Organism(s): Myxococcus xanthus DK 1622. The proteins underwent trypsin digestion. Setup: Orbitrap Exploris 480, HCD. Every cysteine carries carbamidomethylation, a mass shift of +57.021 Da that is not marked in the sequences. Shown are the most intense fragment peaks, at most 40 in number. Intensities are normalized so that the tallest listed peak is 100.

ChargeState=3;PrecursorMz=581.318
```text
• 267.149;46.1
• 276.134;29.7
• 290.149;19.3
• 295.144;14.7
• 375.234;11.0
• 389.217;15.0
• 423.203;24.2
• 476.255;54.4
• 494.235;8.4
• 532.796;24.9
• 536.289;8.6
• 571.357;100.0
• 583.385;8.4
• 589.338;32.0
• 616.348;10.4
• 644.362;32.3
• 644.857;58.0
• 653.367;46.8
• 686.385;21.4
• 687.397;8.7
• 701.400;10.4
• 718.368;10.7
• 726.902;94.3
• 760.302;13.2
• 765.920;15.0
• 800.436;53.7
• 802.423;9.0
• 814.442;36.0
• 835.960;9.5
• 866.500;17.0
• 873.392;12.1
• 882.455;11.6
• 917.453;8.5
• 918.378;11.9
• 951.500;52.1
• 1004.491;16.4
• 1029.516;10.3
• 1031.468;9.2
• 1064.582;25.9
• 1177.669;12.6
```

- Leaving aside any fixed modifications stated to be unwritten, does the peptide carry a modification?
  No, none.

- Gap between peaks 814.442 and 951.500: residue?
  The two peaks differ by 137.058; this matches histidine (H), residue mass 137.059.

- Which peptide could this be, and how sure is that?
  #1 AAFFQIIHQDPVLSR	secure

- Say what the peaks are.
  y3 = 375.234 | y5 = 571.357 | y6 = 686.385 | y7 = 814.442 | y8 = 951.500 | y8 2+ = 476.255 | y9 = 1064.582 | y9 2+ = 532.796 | y10 = 1177.669 | y10 2+ = 589.338 | y11 2+ = 653.367 | y12 2+ = 726.902 | y13 2+ = 800.436 | y14 2+ = 835.960 | b3 = 290.149 | y11-H2O 2+ = 644.362 | y11-NH3 2+ = 644.857 | FF-CO internal = 267.149 | FQ internal = 276.134 | FF internal = 295.144 | FQI internal = 389.217 | FFQ internal = 423.203 | IHQD internal = 494.235 | FFQI internal = 536.289